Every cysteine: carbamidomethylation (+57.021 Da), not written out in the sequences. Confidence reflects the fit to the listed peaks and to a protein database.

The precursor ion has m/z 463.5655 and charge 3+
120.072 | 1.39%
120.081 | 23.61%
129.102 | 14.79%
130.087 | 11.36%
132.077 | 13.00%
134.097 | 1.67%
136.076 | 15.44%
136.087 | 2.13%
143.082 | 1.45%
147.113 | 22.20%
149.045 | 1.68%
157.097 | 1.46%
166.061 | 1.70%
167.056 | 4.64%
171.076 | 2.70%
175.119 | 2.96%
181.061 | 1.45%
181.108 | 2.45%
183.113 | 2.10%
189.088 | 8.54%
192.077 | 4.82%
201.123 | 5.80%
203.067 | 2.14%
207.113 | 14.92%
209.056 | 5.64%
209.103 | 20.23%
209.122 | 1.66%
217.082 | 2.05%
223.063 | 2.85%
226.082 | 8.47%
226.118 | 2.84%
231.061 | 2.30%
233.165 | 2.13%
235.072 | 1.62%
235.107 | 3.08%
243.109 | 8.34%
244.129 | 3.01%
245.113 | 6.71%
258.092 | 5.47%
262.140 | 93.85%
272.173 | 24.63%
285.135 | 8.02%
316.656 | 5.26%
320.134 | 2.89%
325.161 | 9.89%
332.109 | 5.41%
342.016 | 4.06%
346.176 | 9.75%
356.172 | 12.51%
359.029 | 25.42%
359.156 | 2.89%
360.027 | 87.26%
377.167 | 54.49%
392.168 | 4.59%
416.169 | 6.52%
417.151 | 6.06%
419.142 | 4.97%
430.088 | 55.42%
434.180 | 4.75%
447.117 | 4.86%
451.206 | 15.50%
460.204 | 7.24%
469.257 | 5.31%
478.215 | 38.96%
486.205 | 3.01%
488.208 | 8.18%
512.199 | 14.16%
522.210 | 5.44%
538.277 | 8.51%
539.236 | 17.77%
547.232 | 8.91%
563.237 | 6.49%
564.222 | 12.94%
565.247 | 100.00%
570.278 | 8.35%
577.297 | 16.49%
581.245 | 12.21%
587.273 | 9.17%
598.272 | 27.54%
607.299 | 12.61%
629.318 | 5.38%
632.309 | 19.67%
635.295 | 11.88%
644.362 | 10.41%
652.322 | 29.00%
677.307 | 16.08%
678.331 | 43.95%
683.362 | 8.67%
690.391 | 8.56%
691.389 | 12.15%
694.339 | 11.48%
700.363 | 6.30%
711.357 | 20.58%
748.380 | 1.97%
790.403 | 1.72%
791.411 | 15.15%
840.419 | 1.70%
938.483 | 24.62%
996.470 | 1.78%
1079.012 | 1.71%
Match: NQAHFLLSTN[+0.9840]DK
Estimated probability: 99%
Modified residues: deamidation on N10 | Monoisotopic mass: 1387.6732 Da | Precursor error: +1.1 ppm | Matched intensity: 53% | Precursor neutral mass: 1387.675 Da
Fragment ions: 120.08 is imm F, 129.10 is y1-H2O, 130.09 is y1-NH3, 147.11 is y1, 181.11 is internal AH-CO, 183.11 is internal LS-H2O, 189.09 is y3++, 201.12 is internal LS, 203.07 is internal N[+0.9840]D-CO, 209.10 is internal AH, 217.08 is internal TN[+0.9840], 226.08 is b2-NH3, 231.06 is internal N[+0.9840]D, 243.11 is b2, 244.13 is y2-H2O, 245.11 is y2-NH3, 262.14 is y2, 285.14 is internal HF, 332.11 is internal TN[+0.9840]D, 356.17 is internal AHF, 359.16 is y3-H2O, 377.17 is y3, 419.14 is internal STN[+0.9840]D, 434.18 is b4-NH3, 451.21 is b4, 460.20 is y4-H2O, 469.26 is internal AHFL, 478.22 is y4, 538.28 is y9++, 547.23 is y5-H2O, 565.25 is y5, 570.28 is a5, 581.25 is b5-NH3, 598.27 is b5, 678.33 is y6, 683.36 is a6, 711.36 is b6, 791.41 is y7, 938.48 is y8

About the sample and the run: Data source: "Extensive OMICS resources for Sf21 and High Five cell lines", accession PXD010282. Organisms in this study: Spodoptera frugiperda and Trichoplusia ni. Enzyme used for proteolysis: trypsin. The peak lists were processed by MaxQuant, which moves fragments of known charge to their 1+ m/z.